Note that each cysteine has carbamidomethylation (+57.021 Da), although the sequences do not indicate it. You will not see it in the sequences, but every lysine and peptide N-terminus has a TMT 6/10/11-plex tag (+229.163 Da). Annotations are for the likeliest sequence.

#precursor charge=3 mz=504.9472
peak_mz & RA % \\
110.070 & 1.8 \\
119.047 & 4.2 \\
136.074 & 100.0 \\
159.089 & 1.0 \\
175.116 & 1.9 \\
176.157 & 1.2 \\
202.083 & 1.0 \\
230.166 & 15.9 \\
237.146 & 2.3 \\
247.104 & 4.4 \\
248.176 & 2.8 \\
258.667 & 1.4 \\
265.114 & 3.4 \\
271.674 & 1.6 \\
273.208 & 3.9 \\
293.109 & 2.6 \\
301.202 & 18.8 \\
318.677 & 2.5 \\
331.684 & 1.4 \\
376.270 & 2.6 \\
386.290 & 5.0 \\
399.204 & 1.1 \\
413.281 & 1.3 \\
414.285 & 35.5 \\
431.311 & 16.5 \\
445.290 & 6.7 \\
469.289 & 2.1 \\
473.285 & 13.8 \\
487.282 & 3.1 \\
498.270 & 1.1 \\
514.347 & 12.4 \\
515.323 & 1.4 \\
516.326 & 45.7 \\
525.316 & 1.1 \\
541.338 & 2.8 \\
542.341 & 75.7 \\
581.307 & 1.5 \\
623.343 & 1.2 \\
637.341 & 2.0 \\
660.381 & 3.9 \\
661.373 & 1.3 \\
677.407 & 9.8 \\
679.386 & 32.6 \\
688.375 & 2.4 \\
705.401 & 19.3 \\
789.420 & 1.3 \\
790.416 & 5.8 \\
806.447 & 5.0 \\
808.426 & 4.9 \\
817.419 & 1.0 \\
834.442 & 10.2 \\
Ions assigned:
m/z 376.270: y(1) +K
m/z 445.290: y(2) +S[Dehydrated]
m/z 516.326: y(3) +A
m/z 258.667: y(3)²⁺
m/z 679.386: y(4) +Y
m/z 808.426: y(5) +E
m/z 301.202: b(1) +A
m/z 414.285: b(2) +L
m/z 542.341: b(3) +Q
m/z 705.401: b(4) +Y
m/z 834.442: b(5) +E
m/z 661.373: y(4)-H2O
m/z 331.684: y(4)-NH3²⁺
m/z 790.416: y(5)-H2O
m/z 525.316: b(3)-NH3
m/z 688.375: b(4)-NH3
m/z 817.419: b(5)-NH3
m/z 273.208: a(1)
m/z 386.290: a(2)
m/z 514.347: a(3)
m/z 677.407: a(4)
m/z 806.447: a(5)
m/z 265.114: internal YE-CO
m/z 293.109: internal YE
m/z 136.074: imm. Y
m/z 230.166: cleaved tag
Assignment: ALQYEYAS[Dehydrated]K, probability 90%
Modified residues: dehydration on S8; Theoretical neutral mass: 1511.8390 Da; Mass error: -12.7 ppm; Intensity explained: 85%; Source protein: Inactive hydroxysteroid dehydrogenase-like protein 1 (Hsdl1, Q8BTX9); Protein positions: 231-239; Protein's organism: Mus musculus

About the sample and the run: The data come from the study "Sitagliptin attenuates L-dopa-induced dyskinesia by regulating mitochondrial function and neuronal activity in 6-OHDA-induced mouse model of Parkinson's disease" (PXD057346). organism=Mus musculus. Experimental condition: run type: fraction series; material: striatum; mixed conditions: vehicle + L-dopa and sitagliptin + L-dopa; fraction: fraction 01. The peptides come from proteins digested with trypsin. Setup: Orbitrap Exploris 240, HCD.